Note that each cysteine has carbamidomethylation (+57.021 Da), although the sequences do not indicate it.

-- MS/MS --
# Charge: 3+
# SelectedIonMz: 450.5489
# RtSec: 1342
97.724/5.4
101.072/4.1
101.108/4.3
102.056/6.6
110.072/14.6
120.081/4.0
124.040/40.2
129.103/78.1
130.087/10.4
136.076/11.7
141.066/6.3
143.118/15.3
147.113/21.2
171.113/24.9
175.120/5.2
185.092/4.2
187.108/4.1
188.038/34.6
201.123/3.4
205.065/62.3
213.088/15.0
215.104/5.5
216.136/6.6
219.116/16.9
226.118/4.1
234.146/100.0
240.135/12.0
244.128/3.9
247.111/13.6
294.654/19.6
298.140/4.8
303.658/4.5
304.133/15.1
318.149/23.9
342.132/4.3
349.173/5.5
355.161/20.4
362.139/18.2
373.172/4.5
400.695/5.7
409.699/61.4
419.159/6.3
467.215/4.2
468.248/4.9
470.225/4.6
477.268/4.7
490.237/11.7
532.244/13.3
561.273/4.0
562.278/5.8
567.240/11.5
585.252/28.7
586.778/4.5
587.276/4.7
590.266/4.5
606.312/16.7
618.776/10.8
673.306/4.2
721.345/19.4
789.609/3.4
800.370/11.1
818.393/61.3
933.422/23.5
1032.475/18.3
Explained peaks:
- y1, 147.113
- y2, 234.146
- y3, 349.173
- y4, 477.268
- y5, 606.312
- y5^2, 303.658
- y6, 721.345
- y7, 818.393
- y7^2, 409.699
- y8, 933.422
- y8^2, 467.215
- y10^2, 590.266
- y11^2, 618.776
- b2, 171.113
- b3, 318.149
- b5, 532.244
- y1-H2O, 129.103
- y1-NH3, 130.087
- y2-H2O, 216.136
- y5-H2O^2, 294.654
- y7-H2O^2, 400.695
- y11-CH4SO^2, 586.778
- b5-CH4SO, 468.248
- a2, 143.118
- internal DP-CO, 185.092
- internal VD-CO, 187.108
- internal GM(+15.99), 205.065
- internal DP, 213.088
- internal VD, 215.104
- internal M(+15.99)V-CO, 219.116
- internal KD, 244.128
- internal M(+15.99)V, 247.111
- internal GM(+15.99)V, 304.133
- internal PDE, 342.132
- internal DEK-H2O, 355.161
- internal M(+15.99)VD, 362.139
- internal DEK, 373.172
- internal GM(+15.99)VD, 419.159
- internal PDEK, 470.225
- internal PDEKD, 585.252
- imm. K, 101.108
- imm. E, 102.056
- y11-CH4SO^2 isotope, 587.276
Interpretation: LGM(+15.99)VDPDEKDSK, probability 99%
Mods: oxidation on M3 | Molecular formula: C55H92N14O23S | Calculated monoisotopic mass: 1348.6180 Da | Mass error: +5.0 ppm | Backbone bonds with an ion: 11 of 11 | Observed mass: 1348.625 Da

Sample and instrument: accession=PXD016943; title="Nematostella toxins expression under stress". The specimen is from Nematostella vectensis. Sample details: material: whole polyps (3 females pooled); strain: North Carolina population; treatment: control (20 °C, normal conditions). Cleaved with trypsin. Fragmentation by HCD; spectra measured on Q Exactive.